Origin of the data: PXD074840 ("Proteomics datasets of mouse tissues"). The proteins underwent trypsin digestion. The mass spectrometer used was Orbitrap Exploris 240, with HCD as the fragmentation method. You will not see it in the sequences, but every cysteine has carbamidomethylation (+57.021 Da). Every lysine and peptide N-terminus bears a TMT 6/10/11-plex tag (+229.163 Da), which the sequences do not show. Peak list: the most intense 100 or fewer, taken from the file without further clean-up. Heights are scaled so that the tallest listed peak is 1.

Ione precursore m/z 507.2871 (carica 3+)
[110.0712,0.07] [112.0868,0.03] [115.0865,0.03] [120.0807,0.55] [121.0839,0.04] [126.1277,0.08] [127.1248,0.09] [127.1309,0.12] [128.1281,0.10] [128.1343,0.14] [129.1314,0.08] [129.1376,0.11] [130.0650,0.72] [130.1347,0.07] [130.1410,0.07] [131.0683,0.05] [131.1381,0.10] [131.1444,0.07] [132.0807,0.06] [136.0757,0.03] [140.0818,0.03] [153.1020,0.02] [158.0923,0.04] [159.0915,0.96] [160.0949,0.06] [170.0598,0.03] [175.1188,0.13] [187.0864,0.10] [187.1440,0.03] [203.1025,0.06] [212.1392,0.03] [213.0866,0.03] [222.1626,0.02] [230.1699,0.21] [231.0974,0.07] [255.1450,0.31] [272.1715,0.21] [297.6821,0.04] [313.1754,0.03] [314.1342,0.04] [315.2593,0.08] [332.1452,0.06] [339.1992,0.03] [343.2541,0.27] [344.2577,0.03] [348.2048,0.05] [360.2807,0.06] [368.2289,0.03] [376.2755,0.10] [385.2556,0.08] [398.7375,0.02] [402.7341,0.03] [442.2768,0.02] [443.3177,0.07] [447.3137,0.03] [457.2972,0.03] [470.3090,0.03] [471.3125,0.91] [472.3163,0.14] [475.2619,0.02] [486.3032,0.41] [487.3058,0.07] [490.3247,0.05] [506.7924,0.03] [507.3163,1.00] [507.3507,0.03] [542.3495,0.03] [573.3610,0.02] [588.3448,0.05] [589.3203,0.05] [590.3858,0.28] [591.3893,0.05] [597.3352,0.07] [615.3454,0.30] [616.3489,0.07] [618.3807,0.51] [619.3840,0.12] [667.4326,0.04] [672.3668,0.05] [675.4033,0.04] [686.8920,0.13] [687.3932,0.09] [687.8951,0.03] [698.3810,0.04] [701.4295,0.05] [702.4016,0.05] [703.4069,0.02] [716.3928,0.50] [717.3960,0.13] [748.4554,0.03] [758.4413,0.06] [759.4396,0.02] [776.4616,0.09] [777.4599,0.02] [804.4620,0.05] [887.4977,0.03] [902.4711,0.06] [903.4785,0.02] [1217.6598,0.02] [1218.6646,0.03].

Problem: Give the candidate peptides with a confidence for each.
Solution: LQFWTETLPR
Match confidence: 0.99

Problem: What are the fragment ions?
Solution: y1 at 175.1188, y2 at 272.1715, y3 at 385.2556, y4 at 486.3032, y5 at 615.3454, y6 at 716.3928, y7 at 902.4711, b1 at 343.2541, b2 at 471.3125, b3 at 618.3807, b4 at 804.4620, y1-NH3 at 158.0923, y2-NH3 at 255.1450, y3-NH3 at 368.2289, y5-H2O at 597.3352, y6-H2O at 698.3810, b5-H2O at 887.4977, a1 at 315.2593, a2 at 443.3177, a3 at 590.3858, a4 at 776.4616, int. TE-CO at 203.1025, int. TE-H2O at 213.0866, int. TE at 231.0974, int. TET-H2O at 314.1342, int. TET at 332.1452, immonium R-NH3 at 112.0868, immonium F at 120.0807, immonium W at 159.0915, cleaved tag at 230.1699, reporter ion at 126.1277, reporter ion at 127.1248, reporter ion at 127.1309, reporter ion at 128.1281, reporter ion at 128.1343, reporter ion at 129.1314, reporter ion at 129.1376, reporter ion at 130.1347, reporter ion at 130.1410, reporter ion at 131.1381, reporter ion at 131.1444, immonium F isotope at 121.0839, immonium W isotope at 160.0949, b1 isotope at 344.2577, b2 isotope at 472.3163, y4 isotope at 487.3058, a3 isotope at 591.3893, y5 isotope at 616.3489, b3 isotope at 619.3840, y6 isotope at 717.3960, a4 isotope at 777.4599, y7 isotope at 903.4785

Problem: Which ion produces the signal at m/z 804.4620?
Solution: m/z 804.4620 represents b4, namely the first 4 residues (LQFW), charge 1+.